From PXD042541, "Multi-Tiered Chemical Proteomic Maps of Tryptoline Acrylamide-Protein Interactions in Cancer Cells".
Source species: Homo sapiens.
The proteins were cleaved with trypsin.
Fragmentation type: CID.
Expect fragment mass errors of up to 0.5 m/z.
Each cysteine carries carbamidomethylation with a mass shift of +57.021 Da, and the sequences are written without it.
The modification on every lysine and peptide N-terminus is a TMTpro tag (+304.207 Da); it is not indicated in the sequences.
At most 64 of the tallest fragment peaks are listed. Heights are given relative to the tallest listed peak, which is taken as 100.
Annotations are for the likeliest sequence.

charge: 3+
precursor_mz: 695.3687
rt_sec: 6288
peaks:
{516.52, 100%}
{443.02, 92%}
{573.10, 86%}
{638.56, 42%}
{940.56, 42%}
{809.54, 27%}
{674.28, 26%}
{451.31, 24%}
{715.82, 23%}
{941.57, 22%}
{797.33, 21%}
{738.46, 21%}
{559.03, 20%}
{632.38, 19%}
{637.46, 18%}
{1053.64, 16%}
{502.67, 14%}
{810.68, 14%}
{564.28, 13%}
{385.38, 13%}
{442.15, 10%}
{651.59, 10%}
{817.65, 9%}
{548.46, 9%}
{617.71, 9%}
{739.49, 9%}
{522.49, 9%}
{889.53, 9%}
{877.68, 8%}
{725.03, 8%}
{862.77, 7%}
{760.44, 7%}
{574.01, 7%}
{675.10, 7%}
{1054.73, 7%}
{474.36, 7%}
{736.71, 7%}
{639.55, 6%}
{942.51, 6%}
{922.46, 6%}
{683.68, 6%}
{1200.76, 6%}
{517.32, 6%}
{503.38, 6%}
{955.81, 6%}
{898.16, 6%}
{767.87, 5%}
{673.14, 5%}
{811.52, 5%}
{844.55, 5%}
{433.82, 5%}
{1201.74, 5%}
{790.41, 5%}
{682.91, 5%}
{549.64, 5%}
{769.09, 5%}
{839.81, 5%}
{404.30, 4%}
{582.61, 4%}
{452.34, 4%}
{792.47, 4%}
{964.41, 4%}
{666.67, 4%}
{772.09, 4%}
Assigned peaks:
| m/z | ion |
|---|---|
| 474.36 | y4+ |
| 637.46 | y5+ +Y |
| 738.46 | y6+ +T |
| 809.54 | y7+ +A |
| 940.56 | y8+ +M |
| 1053.64 | y9+ +I |
| 1200.76 | y10+ +F |
| 404.30 | b1+ +V |
| 503.38 | b2+ +V |
| 632.38 | b3+ +E |
| 385.38 | b4++ +H |
| 443.02 | b5++ +D |
| 516.52 | b6++ +F |
| 573.10 | b7++ +I |
| 638.56 | b8++ +M |
| 674.28 | b9++ +A |
| 862.77 | b12++ +TYL |
| 898.16 | b13++ +A |
| 955.81 | b14++ +D |
| 792.47 | y7-NH3+ |
| 739.49 | y6+ isotope |
| 810.68 | y7+ isotope |
| 941.57 | y8+ isotope |
| 1054.73 | y9+ isotope |
| 1201.74 | y10+ isotope |
Proposed peptide: VVEHDFIMATYLADR
How sure: 0.99
PTMs: only the fixed ones
Elemental formula: C88[13C]7H147N21[15N]2O27S
Monoisotopic mass: 2083.0733 Da
Precursor mass error: +5.3 ppm
Share of listed intensity explained: 65%
Bond coverage: 14 of 14
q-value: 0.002
Neutral mass: 2083.084 Da
Peptide ends: one end was not made by the enzyme